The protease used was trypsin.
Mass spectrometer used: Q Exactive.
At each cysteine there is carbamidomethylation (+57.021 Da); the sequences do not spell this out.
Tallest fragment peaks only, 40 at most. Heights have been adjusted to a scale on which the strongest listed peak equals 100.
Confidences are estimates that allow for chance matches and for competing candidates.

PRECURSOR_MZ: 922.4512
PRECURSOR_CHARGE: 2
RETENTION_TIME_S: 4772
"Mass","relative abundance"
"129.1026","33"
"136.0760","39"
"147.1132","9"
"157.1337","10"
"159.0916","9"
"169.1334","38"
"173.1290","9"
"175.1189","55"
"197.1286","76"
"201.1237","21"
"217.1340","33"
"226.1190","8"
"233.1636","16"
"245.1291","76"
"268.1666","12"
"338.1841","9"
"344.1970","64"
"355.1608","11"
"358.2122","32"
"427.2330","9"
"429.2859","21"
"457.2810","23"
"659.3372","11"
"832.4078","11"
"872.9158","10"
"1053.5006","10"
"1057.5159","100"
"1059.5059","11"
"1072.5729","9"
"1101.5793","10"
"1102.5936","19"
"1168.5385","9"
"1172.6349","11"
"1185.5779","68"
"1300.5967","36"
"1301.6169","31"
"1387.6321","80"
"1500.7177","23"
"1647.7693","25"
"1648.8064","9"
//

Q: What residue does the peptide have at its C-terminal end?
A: Arginine, R.

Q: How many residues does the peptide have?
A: Residues: 15.

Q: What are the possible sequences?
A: VPFISN[+0.9840]QPQYSMLYR 99%

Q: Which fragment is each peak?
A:
| m/z | ion |
|---|---|
| 1057.52 | y8 |
| 1387.63 | y11 |
| 245.13 | int PF |
| 197.13 | b2 |
| 1185.58 | y9 |
| 344.20 | b3 |
| 175.12 | y1 |
| 136.08 | imm Y |
| 169.13 | a2 |
| 1300.60 | y10 |
| 217.13 | int PF-CO |
| 358.21 | int PFI |
| 1647.77 | y13 |
| 1500.72 | y12 |
| 457.28 | b4 |
| 429.29 | a4 |
| 201.12 | int IS |
| 832.41 | y6 |
| 659.34 | b6 |
| 872.92 | y14^2 |
| 1168.54 | y9-NH3 |
| 173.13 | int IS-CO |
| 338.18 | y2 |
| 226.12 | int QP |

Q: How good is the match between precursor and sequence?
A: Error in ppm: -5.2 (calculated m/z 922.4560).